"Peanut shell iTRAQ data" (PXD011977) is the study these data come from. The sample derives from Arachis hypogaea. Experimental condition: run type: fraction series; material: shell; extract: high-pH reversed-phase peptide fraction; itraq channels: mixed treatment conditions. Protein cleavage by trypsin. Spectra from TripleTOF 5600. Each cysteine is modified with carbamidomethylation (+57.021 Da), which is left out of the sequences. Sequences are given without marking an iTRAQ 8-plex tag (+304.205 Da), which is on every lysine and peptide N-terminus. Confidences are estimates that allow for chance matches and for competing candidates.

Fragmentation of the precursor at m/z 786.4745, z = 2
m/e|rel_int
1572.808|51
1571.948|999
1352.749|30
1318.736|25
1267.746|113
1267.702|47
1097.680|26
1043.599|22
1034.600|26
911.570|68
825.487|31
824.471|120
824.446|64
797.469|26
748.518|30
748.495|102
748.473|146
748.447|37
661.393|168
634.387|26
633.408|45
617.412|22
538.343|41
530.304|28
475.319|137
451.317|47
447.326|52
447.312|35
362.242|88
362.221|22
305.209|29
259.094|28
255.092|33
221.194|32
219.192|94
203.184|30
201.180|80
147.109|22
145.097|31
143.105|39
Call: GLWYPLSK (99%)
Theoretical neutral mass: 1570.9333 Da | Precursor mass error: +0.7 ppm | Order not shown by the fragments: G1-L2, P5-L6
Fragment annotation:
447.326 → a2+
451.317 → y1+
475.319 → b2+
538.343 → y2+
633.408 → a3+
661.393 → b3+
748.495 → y4+
824.471 → b4+
1034.600 → b6+
1571.948 → precursor+